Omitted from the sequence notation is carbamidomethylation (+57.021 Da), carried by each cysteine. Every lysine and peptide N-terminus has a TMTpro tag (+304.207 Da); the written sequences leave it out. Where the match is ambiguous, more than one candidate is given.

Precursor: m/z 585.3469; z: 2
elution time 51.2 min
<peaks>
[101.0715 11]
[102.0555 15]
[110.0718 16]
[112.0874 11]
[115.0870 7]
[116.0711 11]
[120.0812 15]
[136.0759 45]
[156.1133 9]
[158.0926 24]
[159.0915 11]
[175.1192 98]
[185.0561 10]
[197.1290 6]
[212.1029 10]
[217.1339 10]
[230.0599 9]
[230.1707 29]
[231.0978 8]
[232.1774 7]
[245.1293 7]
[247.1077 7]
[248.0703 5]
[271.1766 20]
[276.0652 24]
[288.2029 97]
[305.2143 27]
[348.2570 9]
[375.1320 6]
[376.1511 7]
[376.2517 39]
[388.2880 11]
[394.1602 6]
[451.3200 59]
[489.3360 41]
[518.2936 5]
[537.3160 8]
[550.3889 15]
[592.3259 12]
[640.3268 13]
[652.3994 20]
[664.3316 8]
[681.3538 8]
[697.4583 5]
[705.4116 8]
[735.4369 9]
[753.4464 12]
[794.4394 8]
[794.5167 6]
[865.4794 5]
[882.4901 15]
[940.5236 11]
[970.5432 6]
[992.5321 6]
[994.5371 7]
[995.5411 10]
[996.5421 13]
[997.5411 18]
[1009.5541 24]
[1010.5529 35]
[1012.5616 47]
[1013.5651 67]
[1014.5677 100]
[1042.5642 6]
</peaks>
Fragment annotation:
  102.0555 imm. E
  112.0874 imm. R-NH3
  136.0759 imm. Y
  158.0926 y1-NH3
  175.1192 y1
  271.1766 y2-NH3
  288.2029 y2
  305.2143 whole tag
  348.2570 a1
  376.1511 int. YTE-H2O
  376.2517 b1
  394.1602 int. YTE
  489.3360 b2
  518.2936 y4
  652.3994 b3
  664.3316 y5-NH3
  681.3538 y5
  735.4369 b4-H2O
  753.4464 b4
  794.4394 y6
  882.4901 b5
Top candidate: AIYTELR (99%)
Modified residues: only the fixed ones
Calculated mass: 1168.6777 Da
Share of listed intensity explained: 43%
Bonds covered: 6 of 6
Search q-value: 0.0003
Stretches of unproven order: none

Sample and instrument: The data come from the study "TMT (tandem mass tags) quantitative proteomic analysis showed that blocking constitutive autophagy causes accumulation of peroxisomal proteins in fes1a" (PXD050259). Origin (species): Arabidopsis thaliana. Sample conditions: material: seedlings; medium: MS solid medium. The proteins underwent trypsin digestion. Measured on Q Exactive HF (HCD).